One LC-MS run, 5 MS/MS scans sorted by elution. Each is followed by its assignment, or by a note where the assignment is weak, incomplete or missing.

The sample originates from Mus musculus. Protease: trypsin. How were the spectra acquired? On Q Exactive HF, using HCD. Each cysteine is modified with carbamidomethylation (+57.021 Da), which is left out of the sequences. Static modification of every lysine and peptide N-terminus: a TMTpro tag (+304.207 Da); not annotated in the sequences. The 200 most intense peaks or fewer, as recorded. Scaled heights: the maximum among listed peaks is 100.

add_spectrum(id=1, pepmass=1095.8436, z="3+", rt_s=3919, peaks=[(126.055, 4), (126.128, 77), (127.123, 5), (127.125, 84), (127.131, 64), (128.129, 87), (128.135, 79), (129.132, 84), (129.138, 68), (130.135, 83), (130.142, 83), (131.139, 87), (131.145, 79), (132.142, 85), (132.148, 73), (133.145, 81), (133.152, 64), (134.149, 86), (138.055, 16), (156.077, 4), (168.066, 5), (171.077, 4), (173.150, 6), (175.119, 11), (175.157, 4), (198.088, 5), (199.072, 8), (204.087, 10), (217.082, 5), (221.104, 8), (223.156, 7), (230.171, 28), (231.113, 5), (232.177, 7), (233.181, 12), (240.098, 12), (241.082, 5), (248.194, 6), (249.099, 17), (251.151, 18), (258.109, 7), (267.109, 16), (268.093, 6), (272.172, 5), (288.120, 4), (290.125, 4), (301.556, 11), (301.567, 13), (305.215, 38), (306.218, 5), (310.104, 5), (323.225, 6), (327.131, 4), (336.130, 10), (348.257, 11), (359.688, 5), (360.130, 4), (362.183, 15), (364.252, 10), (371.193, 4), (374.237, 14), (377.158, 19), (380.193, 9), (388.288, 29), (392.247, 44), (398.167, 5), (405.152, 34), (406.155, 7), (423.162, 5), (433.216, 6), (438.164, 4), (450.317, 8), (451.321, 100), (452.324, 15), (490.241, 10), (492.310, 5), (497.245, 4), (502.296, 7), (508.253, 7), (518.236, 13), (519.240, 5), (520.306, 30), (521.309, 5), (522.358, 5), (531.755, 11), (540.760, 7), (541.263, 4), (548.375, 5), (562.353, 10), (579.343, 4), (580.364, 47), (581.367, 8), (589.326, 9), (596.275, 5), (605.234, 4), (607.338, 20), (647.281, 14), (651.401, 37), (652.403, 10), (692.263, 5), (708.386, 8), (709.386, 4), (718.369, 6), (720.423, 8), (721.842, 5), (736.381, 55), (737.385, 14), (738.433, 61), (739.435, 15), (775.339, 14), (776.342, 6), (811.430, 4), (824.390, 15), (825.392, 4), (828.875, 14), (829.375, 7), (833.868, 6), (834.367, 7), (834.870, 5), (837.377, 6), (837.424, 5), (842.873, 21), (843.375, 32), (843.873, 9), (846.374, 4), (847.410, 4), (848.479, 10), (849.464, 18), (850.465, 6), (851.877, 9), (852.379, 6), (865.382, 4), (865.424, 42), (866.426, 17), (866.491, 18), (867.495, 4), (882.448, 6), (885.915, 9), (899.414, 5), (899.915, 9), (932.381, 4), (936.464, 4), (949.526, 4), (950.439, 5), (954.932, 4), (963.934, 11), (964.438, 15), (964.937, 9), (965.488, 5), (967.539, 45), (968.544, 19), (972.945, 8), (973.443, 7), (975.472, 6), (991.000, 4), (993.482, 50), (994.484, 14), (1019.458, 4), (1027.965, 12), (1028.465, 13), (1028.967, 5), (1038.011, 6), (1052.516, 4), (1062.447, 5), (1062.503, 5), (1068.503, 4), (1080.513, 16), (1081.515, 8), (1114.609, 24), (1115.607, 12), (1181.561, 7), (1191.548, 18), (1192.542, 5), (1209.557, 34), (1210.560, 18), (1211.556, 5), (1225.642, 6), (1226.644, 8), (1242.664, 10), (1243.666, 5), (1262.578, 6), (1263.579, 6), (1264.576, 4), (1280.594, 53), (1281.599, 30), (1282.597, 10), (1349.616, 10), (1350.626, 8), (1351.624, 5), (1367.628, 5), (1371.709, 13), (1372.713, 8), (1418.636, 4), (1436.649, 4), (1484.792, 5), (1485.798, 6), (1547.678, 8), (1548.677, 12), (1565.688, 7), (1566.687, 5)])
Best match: SQSEEQSEASS[+79.9663]EHLEQFTQSAEK selected as M+1, probability 90% or SQSEEQSEAS[+79.9663]SEHLEQFTQSAEK selected as M+1, probability 10%
Molecular formula: C121[13C]14H213N32[15N]4O56P; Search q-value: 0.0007
Fragment matches, taking the likeliest candidate: tag reporter = 126.128; tag reporter = 127.123; tag reporter = 127.125; tag reporter = 127.131; tag reporter = 128.129; tag reporter = 128.135; tag reporter = 129.132; tag reporter = 129.138; tag reporter = 130.135; tag reporter = 130.142; tag reporter = 131.139; tag reporter = 131.145; tag reporter = 132.142; tag reporter = 132.148; tag reporter = 133.145; tag reporter = 133.152; tag reporter = 134.149; internal SE-H2O = 199.072; internal SE = 217.082; internal HL-CO = 223.156; internal EQ-H2O = 240.098; internal EH-H2O = 249.099; internal HL = 251.151; internal EQ = 258.109; internal EH = 267.109; internal SEA = 288.120; cleaved tag = 305.215; cleaved tag iso1 = 306.218; internal EHL-H2O = 362.183; a1 = 364.252; internal LEQ = 371.193; internal EHL = 380.193; b1 = 392.247; y1 = 451.321; y1 iso1 = 452.324; a2 = 492.310; b2-H2O = 502.296; internal HLEQ = 508.253; b2 = 520.306; b2 iso1 = 521.309; y2-H2O = 562.353; a3 = 579.343; y2 = 580.364; y2 iso1 = 581.367; b3-H2O = 589.326; b3 = 607.338; y3 = 651.401; y3 iso1 = 652.403; a4 = 708.386; a4 iso1 = 709.386; b4-H2O = 718.369; y4-H2O = 720.423; b4 = 736.381; b4 iso1 = 737.385; y4 = 738.433; y4 iso1 = 739.435; y11 2+ = 811.430; a5 = 837.424; b5-H2O = 847.410; y5-H2O = 848.479; y5-NH3 = 849.464; y5-NH3 iso1 = 850.465; b13-H3PO4 2+ = 851.877; b13-H3PO4 2+ iso1 = 852.379; b5 = 865.424; b5 iso1 = 866.426; y5 = 866.491; y5 iso1 = 867.495; y6-H2O = 949.526; y13-H2O 2+ = 950.439; a6 = 965.488; y6 = 967.539; y6 iso1 = 968.544; b15-H3PO4 2+ = 972.945; b15-H3PO4 2+ iso1 = 973.443; b6-H2O = 975.472; b6 = 993.482; b6 iso1 = 994.484; a7 = 1052.516; b7-H2O = 1062.503; b7 = 1080.513; b7 iso1 = 1081.515; y7 = 1114.609; y7 iso1 = 1115.607; a8 = 1181.561; b8-H2O = 1191.548; b8-H2O iso1 = 1192.542; b8 = 1209.557; b8 iso1 = 1210.560; b8 iso2 = 1211.556; y8-NH3 = 1225.642; y8-NH3 iso1 = 1226.644; y8 = 1242.664; y8 iso1 = 1243.666; b9-H2O = 1262.578; b9-H2O iso1 = 1263.579; b9-H2O iso2 = 1264.576; b9 = 1280.594; b9 iso1 = 1281.599; b9 iso2 = 1282.597; b10-H2O = 1349.616; b10-H2O iso1 = 1350.626; b10-H2O iso2 = 1351.624; b10 = 1367.628; y9 = 1371.709; y9 iso1 = 1372.713; b11-H3PO4 = 1436.649; y10 = 1484.792; y10 iso1 = 1485.798; b12-H3PO4 = 1565.688; b12-H3PO4 iso1 = 1566.687

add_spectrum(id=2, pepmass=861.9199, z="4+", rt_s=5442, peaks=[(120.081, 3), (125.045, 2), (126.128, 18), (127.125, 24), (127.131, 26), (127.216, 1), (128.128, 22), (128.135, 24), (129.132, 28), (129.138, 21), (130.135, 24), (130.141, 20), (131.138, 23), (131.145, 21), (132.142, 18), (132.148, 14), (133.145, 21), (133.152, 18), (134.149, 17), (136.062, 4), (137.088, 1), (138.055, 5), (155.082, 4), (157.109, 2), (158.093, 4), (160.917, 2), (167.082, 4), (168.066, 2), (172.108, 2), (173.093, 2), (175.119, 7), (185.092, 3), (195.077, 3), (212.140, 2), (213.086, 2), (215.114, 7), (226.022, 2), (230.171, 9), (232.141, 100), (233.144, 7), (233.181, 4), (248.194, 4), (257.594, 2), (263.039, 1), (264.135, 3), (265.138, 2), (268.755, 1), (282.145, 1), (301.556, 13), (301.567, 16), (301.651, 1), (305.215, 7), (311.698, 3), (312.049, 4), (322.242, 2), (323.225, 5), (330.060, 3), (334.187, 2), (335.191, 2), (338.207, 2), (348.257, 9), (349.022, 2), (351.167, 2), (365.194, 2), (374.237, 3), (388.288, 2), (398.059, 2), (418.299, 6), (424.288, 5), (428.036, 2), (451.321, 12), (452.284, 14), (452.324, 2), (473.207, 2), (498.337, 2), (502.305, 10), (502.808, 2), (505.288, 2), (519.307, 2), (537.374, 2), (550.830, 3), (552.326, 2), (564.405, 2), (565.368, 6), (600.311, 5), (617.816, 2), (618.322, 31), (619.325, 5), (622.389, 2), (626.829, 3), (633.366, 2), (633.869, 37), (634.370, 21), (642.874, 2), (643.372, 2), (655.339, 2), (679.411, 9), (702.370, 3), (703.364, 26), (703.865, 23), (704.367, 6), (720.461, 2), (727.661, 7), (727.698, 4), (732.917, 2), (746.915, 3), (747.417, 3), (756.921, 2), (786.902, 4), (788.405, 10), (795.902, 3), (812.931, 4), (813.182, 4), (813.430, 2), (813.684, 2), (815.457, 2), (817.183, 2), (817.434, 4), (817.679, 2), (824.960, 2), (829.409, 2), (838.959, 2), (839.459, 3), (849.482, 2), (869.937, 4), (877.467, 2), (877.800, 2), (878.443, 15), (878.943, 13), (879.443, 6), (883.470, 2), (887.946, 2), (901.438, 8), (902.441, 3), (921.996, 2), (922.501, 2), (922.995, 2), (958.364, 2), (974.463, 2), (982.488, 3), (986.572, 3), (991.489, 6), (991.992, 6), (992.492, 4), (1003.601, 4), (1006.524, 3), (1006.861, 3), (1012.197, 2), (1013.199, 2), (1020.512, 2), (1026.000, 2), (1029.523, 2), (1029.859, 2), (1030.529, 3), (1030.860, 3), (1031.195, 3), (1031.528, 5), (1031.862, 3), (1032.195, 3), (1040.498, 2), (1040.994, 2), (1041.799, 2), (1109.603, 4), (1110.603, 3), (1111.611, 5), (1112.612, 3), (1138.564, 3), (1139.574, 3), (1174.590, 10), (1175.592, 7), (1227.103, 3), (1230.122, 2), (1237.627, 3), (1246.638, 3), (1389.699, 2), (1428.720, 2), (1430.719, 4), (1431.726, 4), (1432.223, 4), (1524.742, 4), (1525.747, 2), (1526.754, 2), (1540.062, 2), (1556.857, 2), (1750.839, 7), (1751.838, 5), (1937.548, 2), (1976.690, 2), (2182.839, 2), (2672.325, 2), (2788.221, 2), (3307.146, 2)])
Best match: FLGGPARPPS[+79.9663]PEPSPS[+79.9663]PGPPRPADSLAN[+0.9840]GR selected as M+1, probability 90%
Molecular formula: C139[13C]7H230N40[15N]2O50P2
Fragment matches: imm. F = 120.081; tag reporter = 126.128; tag reporter = 127.125; tag reporter = 127.131; tag reporter = 128.128; tag reporter = 128.135; tag reporter = 129.132; tag reporter = 129.138; tag reporter = 130.135; tag reporter = 130.141; tag reporter = 131.138; tag reporter = 131.145; tag reporter = 132.142; tag reporter = 132.148; tag reporter = 133.145; tag reporter = 133.152; tag reporter = 134.149; internal GP = 155.082; y1-H2O = 157.109; y1-NH3 = 158.093; internal PS-H2O = 167.082; y1 = 175.119; internal PS = 185.092; y2-NH3 = 215.114; y2 = 232.141; y2 iso1 = 233.144; internal PSP-H2O = 264.135; internal PSP = 282.145; cleaved tag = 305.215; a1 = 424.288; b1 = 452.284; b7 2+ = 502.305; b7 2+ iso1 = 502.808; internal PGPPR = 505.288; internal PARPP = 519.307; a2 = 537.374; b8 2+ = 550.830; b2 = 565.368; y6-H2O = 600.311; y12-NH3 2+ = 617.816; y6 = 618.322; y6 iso1 = 619.325; b3 = 622.389; b10-H3PO4 2+ = 633.869; b10-H3PO4 2+ iso1 = 634.370; b4 = 679.411; y14 2+ = 703.364; y14 2+ iso1 = 703.865; y14 2+ iso2 = 704.367; b12-H3PO4 2+ = 746.915; b12-H3PO4 2+ iso1 = 747.417; b12-H2O 2+ = 786.902; b12 2+ = 795.902; b14-H3PO4 2+ = 838.959; b14-H3PO4 2+ iso1 = 839.459; y18-H3PO4 2+ = 878.443; y18-H3PO4 2+ iso1 = 878.943; y18-H3PO4 2+ iso2 = 879.443; b14 2+ = 887.946; y9 = 901.438; y9 iso1 = 902.441; b7-NH3 = 986.572; y20-H3PO4 2+ = 991.489; y20-H3PO4 2+ iso1 = 991.992; y20-H3PO4 2+ iso2 = 992.492; b7 = 1003.601

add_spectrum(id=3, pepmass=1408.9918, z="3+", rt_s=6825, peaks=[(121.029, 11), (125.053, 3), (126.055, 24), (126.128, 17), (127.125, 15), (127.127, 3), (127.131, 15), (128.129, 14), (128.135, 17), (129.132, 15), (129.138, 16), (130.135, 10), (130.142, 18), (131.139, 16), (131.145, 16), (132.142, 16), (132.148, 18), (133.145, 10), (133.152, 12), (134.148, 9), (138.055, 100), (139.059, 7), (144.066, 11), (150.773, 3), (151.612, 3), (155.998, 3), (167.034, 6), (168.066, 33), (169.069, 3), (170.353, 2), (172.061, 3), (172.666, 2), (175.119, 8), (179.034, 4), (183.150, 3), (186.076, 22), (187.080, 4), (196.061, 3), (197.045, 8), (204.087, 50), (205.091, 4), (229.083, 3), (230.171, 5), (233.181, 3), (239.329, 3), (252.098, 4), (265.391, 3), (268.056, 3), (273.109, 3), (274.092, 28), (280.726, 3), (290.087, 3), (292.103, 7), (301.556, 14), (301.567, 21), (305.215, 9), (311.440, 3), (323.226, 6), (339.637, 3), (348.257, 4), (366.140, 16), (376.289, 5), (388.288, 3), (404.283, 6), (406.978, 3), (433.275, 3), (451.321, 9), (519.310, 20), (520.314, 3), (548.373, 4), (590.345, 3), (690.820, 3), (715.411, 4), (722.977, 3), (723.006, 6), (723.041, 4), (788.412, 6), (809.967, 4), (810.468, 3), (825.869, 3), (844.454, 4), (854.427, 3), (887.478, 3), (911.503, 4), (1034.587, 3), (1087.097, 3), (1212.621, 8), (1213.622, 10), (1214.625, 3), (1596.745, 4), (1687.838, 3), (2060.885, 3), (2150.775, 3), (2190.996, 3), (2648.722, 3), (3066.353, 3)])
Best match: VDGPDVALKDS[+79.9663]DQVAQSDGEES[+79.9663]PAAEEQLLGER selected as M+2, probability 45% or VDGPDVALKDSDQVAQS[+79.9663]DGEES[+79.9663]PAAEEQLLGER selected as M+2, probability 45%
Fragment matches, taking the likeliest candidate: tag reporter = 126.128; tag reporter = 127.125; tag reporter = 127.127; tag reporter = 127.131; tag reporter = 128.129; tag reporter = 128.135; tag reporter = 129.132; tag reporter = 129.138; tag reporter = 130.135; tag reporter = 130.142; tag reporter = 131.139; tag reporter = 131.145; tag reporter = 132.142; tag reporter = 132.148; tag reporter = 133.145; tag reporter = 133.152; tag reporter = 134.148; y1 = 175.119; cleaved tag = 305.215; a1 = 376.289; b1 = 404.283; b2 = 519.310; b2 iso1 = 520.314; y6 = 715.411; b5 = 788.412; b10 2+ = 809.967; b10 2+ iso1 = 810.468; y7 = 844.454; b6 = 887.478; y11 = 1212.621; y11 iso1 = 1213.622; y11 iso2 = 1214.625; y15-H3PO4 = 1596.745

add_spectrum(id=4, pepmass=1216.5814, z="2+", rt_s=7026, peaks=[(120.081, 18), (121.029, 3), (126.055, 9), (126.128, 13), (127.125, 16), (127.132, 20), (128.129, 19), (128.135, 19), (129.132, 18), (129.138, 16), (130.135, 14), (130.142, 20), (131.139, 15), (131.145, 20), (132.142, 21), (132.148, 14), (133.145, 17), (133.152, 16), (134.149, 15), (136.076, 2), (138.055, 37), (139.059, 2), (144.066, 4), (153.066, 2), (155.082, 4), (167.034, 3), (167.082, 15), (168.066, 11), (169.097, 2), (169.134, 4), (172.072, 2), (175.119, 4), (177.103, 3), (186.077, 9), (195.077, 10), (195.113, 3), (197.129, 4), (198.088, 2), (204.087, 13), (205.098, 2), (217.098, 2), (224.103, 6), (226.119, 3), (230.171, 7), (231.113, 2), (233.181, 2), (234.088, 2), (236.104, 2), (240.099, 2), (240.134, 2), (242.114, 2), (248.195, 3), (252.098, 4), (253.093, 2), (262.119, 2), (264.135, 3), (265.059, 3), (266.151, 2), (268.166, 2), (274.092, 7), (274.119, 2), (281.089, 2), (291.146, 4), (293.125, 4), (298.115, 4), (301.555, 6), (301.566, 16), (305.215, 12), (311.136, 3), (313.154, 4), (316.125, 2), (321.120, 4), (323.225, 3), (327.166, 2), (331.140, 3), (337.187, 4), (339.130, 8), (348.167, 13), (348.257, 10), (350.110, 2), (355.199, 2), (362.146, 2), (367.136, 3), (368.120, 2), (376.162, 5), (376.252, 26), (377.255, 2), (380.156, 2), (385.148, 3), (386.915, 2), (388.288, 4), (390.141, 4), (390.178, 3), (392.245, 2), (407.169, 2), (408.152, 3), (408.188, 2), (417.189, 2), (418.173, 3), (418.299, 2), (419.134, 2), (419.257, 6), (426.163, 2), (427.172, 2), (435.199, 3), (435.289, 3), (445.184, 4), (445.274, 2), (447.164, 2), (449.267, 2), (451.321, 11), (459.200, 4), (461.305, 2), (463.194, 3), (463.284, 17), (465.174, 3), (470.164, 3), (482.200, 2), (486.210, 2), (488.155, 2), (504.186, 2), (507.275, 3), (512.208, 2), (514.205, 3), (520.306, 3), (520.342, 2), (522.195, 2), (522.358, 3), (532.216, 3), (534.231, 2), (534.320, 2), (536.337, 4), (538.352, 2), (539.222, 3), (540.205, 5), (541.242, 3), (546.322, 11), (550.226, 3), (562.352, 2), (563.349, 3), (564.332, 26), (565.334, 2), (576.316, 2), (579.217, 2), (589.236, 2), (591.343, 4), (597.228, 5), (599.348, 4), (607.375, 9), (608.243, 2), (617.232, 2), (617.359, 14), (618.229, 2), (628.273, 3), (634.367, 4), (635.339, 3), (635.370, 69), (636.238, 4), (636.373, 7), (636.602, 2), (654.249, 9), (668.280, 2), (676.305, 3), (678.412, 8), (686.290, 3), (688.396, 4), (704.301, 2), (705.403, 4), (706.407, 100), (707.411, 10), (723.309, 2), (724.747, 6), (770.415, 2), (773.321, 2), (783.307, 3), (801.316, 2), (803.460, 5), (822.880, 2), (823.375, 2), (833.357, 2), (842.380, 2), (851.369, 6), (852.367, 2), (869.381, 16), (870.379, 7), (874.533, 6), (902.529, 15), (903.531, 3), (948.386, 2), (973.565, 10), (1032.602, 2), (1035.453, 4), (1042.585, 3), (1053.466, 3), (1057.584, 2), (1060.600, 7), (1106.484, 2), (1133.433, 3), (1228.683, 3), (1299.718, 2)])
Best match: ASTAAPVASPAAPS[+79.9663]PGSSGGGGFF, probability 98%
Molecular formula: C98[13C]7H160N25[15N]2O37P; Precursor error: +4.1 ppm
Fragment matches: imm. F = 120.081; tag reporter = 126.128; tag reporter = 127.125; tag reporter = 127.132; tag reporter = 128.129; tag reporter = 128.135; tag reporter = 129.132; tag reporter = 129.138; tag reporter = 130.135; tag reporter = 130.142; tag reporter = 131.139; tag reporter = 131.145; tag reporter = 132.142; tag reporter = 132.148; tag reporter = 133.145; tag reporter = 133.152; tag reporter = 134.149; internal PG = 155.082; internal AP = 169.097; internal PV-CO = 169.134; internal GGG = 172.072; internal GF-CO = 177.103; internal PV = 197.129; internal GF = 205.098; internal PGS-H2O = 224.103; internal AAP = 240.134; internal PGS = 242.114; internal GGF = 262.119; internal PS[+79.9663] = 265.059; internal APV = 268.166; cleaved tag = 305.215; y2 = 313.154; internal ASPA = 327.166; internal PAAP = 337.187; a1 = 348.257; internal PVAS = 355.199; b1 = 376.252; b1 iso1 = 377.255; internal PS[+79.9663]PG = 419.134; a2 = 435.289; b2-H2O = 445.274; b2 = 463.284; internal PAAPS[+79.9663] = 504.186; a3 = 536.337; y6 = 541.242; b3-H2O = 546.322; b3 = 564.332; b3 iso1 = 565.334; a4 = 607.375; b4-H2O = 617.359; y7 = 628.273; b4 = 635.370; b4 iso1 = 636.373; a5 = 678.412; b5-H2O = 688.396; b5 = 706.407; b5 iso1 = 707.411; b6 = 803.460; y10-H2O = 851.369; y10-H2O iso1 = 852.367; y10 = 869.381; y10 iso1 = 870.379; a7 = 874.533; b7 = 902.529; b7 iso1 = 903.531; b8 = 973.565; a9 = 1032.602; y12-H3PO4 = 1035.453; b9-H2O = 1042.585; b9 = 1060.600; y13-H3PO4 = 1106.484; y12 = 1133.433; b11 = 1228.683; b12 = 1299.718

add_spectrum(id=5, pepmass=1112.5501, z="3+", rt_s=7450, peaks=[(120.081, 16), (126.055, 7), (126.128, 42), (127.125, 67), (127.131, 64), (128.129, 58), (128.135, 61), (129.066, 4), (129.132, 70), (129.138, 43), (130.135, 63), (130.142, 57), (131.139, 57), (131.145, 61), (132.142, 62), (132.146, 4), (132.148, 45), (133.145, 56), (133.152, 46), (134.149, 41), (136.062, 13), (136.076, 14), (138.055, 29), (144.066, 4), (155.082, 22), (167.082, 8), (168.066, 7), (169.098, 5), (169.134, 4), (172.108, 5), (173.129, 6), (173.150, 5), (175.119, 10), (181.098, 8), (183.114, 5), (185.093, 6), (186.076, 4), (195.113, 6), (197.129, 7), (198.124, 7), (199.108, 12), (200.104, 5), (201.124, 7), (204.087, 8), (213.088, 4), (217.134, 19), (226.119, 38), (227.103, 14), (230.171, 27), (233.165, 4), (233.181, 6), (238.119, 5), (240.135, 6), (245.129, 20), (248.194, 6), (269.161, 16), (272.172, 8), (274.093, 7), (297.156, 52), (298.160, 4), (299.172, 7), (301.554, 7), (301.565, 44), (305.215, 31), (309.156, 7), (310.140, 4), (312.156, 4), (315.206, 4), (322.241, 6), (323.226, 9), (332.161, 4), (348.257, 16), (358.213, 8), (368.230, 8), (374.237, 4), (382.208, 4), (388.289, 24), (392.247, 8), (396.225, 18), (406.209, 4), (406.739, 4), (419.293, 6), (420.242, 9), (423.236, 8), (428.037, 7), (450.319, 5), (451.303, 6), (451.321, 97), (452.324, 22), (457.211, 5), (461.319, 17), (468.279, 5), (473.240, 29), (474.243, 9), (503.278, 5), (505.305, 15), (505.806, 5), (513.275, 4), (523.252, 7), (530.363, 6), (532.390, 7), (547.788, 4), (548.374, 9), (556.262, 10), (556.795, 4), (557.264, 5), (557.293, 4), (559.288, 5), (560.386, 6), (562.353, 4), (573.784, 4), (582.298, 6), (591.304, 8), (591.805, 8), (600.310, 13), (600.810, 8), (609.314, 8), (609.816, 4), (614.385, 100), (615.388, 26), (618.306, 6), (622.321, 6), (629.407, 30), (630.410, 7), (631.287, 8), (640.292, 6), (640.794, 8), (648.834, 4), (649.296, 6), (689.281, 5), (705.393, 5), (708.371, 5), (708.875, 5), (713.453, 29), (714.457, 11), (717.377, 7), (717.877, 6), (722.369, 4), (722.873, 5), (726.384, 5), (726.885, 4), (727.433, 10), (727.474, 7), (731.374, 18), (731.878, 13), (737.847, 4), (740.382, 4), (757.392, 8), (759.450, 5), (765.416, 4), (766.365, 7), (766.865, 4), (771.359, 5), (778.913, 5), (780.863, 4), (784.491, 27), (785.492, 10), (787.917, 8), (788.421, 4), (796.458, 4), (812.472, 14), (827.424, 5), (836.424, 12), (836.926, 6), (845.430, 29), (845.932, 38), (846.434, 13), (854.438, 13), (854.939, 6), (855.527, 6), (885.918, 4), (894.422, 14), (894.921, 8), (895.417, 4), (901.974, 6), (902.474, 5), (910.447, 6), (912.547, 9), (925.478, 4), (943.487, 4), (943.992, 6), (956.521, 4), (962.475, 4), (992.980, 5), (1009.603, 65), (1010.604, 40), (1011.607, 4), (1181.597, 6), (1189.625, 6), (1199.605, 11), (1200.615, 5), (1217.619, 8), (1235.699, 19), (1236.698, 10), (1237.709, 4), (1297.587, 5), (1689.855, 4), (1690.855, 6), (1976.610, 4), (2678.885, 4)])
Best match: RVS[+79.9663]GGSGSSSS[+79.9663]PFLDLTPEPGAAVYK selected as M+1, probability 15% or RVSGGSGSSSS[+79.9663]PFLDLT[+79.9663]PEPGAAVYK selected as M+1, probability 10% or RVSGGSGSSS[+79.9663]S[+79.9663]PFLDLTPEPGAAVYK selected as M+1, probability 5% or RVS[+79.9663]GGSGSSSSPFLDLT[+79.9663]PEPGAAVYK selected as M+1, probability 5%
Fragment matches, taking the likeliest candidate: imm. F = 120.081; tag reporter = 126.128; tag reporter = 127.125; tag reporter = 127.131; tag reporter = 128.129; tag reporter = 128.135; tag reporter = 129.132; tag reporter = 129.138; tag reporter = 130.135; tag reporter = 130.142; tag reporter = 131.139; tag reporter = 131.145; tag reporter = 132.142; tag reporter = 132.146; tag reporter = 132.148; tag reporter = 133.145; tag reporter = 133.152; tag reporter = 134.149; imm. Y = 136.076; internal GAA = 200.104; internal PGA = 226.119; internal PGAA = 297.156; internal PGAA iso1 = 298.160; internal GAAV = 299.172; cleaved tag = 305.215; b3-H3PO4 2+ = 315.206; internal PFL = 358.213; internal PGAAV = 396.225; y1 = 451.321; y1 iso1 = 452.324; b1 = 461.319; internal PFLD = 473.240; internal PFLD iso1 = 474.243; y7 2+ = 505.305; y7 2+ iso1 = 505.806; internal PEPGAA = 523.252; a2 = 532.390; internal PGAAVY = 559.288; b2 = 560.386; y2 = 614.385; y2 iso1 = 615.388; b3-H3PO4 = 629.407; b3-H3PO4 iso1 = 630.410; y3 = 713.453; y3 iso1 = 714.457; y4 = 784.491; y4 iso1 = 785.492; y5 = 855.527; b15-H3PO4 2+ = 894.422; b15-H3PO4 2+ iso1 = 894.921; b15-H3PO4 2+ iso2 = 895.417; b6-H2O = 910.447; y6 = 912.547; y7 = 1009.603; y7 iso1 = 1010.604; y7 iso2 = 1011.607; y9 = 1235.699; y9 iso1 = 1236.698; y9 iso2 = 1237.709